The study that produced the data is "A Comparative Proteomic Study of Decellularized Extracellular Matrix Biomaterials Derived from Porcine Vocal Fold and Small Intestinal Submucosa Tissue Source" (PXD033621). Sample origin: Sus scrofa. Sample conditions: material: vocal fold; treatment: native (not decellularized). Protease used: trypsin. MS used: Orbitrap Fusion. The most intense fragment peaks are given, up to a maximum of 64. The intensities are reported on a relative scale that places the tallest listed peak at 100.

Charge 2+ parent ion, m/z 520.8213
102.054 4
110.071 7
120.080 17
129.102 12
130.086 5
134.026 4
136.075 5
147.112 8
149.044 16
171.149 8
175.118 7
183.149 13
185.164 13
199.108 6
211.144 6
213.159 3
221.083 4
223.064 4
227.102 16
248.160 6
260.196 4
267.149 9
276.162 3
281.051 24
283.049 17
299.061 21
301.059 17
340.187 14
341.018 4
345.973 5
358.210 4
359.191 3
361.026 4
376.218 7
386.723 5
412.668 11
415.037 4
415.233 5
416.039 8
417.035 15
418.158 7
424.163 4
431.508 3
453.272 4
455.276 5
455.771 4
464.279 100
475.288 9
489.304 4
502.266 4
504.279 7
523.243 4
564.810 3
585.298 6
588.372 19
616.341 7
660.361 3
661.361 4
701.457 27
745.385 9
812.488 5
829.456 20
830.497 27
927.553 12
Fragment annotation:
147.112	y1
248.160	y2
376.218	y3
475.288	y4
588.372	y5
701.457	y6
830.497	y7
927.553	y8
464.279	y8^2+
211.144	b2
340.187	b3
453.272	b4
129.102	y1-H2O
130.086	y1-NH3
358.210	y3-H2O
359.191	y3-NH3
812.488	y7-H2O
455.276	y8-H2O^2+
455.771	y8-NH3^2+
183.149	a2
185.164	internal LV-CO
199.108	internal PE-CO
213.159	internal LV
227.102	internal PE
102.054	imm E
Assignment: LPEILVQTK (confidence 99%)
Modified residues: none
Chemical formula: C48H85N11O14
Monoisotopic mass: 1039.6277 Da
Matched intensity: 51%
Cleavages seen: 8 of 8
Neutral mass: 1039.628 Da
Residues the ladder does not order: none